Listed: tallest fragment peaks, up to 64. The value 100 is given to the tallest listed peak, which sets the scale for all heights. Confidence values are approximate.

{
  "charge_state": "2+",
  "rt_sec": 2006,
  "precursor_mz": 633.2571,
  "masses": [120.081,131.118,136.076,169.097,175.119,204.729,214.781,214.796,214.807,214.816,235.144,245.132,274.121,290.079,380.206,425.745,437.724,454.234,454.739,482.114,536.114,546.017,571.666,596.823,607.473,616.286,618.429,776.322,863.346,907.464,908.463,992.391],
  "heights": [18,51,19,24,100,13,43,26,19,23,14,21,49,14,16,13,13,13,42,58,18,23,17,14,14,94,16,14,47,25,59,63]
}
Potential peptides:
#1 LC(cam)ESC(cam)PSC(cam)PR - 0.99
Chemical formula: C48H80N16O18S3
Precursor error: -0.2 ppm
Matched intensity: 37%
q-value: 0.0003
Observed mass: 1264.500 Da
Annotated peaks: {"175.12": "y1", "274.12": "b2", "616.29": "y5", "776.32": "y6", "863.35": "y7", "992.39": "y8"}

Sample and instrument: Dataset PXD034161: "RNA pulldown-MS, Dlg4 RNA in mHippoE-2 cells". The specimen is from Mus musculus. Experimental condition: strain: mHippoE-2; material: hippocampal cell line lysate; extract: RNA pulldown, streptavidin-agarose, biotin elution. Digestion of the proteins employed trypsin. Instrument for these spectra: Q Exactive HF.